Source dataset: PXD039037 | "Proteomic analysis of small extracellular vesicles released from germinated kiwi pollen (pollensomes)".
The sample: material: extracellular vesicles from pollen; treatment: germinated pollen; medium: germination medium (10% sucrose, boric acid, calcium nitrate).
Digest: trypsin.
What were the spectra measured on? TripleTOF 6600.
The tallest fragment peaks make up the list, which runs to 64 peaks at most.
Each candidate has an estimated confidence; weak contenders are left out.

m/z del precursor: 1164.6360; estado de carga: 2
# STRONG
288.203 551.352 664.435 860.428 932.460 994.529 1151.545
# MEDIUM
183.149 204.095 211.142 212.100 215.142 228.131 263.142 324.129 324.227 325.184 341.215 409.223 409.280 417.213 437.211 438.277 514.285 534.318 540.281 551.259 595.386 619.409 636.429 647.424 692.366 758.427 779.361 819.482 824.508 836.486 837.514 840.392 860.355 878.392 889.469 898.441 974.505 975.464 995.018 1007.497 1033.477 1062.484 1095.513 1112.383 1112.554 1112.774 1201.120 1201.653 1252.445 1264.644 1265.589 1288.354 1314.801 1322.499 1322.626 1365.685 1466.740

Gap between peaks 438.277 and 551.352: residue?
Subtraction gives 113.075, which matches the residue mass of leucine or isoleucine (L/I) (113.084).

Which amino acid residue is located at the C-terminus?
It is arginine (R).

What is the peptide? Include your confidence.
LNLPILPTTTIGSFPQTMDLR
Confidence: 99%
Other candidates: nothing close

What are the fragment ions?
  288.203 y2+
  860.428 y7+
  1007.497 y8+
  1151.545 y10+
  1264.644 y11+
  1365.685 y12+
  1466.740 y13+
  889.469 y16++
  994.529 y18++
  228.131 b2+
  341.215 b3+
  438.277 b4+
  551.352 b5+
  664.435 b6+
  534.318 b5-NH3+
  647.424 b6-NH3+
  183.149 LP-CO internal
  211.142 LP internal
  324.227 LPI internal
  514.285 PTTTI internal

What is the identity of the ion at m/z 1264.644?
mz=1264.644; ion=y11+; description=the last 11 residues (IGSFPQTMDLR), charge 1+